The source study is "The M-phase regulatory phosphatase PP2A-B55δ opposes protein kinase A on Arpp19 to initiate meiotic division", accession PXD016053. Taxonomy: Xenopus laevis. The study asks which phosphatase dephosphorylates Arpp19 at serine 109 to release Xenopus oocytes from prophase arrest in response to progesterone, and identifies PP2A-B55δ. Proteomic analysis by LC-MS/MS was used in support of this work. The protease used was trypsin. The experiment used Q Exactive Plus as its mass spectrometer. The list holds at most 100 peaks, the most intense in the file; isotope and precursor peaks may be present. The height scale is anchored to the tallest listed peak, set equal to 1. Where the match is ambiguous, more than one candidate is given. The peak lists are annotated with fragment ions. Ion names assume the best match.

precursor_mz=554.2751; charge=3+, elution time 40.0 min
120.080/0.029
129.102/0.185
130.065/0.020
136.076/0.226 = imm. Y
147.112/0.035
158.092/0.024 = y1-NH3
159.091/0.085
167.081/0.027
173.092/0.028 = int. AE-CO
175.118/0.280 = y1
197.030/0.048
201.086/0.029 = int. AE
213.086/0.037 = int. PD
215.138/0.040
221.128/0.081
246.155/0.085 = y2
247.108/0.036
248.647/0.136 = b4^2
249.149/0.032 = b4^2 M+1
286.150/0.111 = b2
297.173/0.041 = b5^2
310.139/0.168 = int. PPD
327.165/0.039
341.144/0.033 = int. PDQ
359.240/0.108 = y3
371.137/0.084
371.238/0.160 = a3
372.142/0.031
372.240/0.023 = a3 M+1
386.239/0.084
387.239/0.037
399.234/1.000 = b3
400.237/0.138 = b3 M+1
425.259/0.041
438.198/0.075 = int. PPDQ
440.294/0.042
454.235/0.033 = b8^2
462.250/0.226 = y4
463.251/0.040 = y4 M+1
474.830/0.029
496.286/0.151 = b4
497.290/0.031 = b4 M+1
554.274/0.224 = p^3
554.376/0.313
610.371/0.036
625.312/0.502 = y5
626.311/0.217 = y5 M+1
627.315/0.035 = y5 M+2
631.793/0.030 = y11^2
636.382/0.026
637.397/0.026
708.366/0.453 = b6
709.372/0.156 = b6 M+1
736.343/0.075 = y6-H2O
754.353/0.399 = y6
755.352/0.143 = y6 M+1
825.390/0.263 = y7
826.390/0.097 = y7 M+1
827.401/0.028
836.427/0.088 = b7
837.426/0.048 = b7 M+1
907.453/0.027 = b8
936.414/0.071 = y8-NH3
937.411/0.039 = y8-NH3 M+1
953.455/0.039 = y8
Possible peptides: {"RELPPDQAEYCIAR": "99%"}
PTMs: none
Formula: C71H113N21O23S
Calculated mass: 1659.8039 Da
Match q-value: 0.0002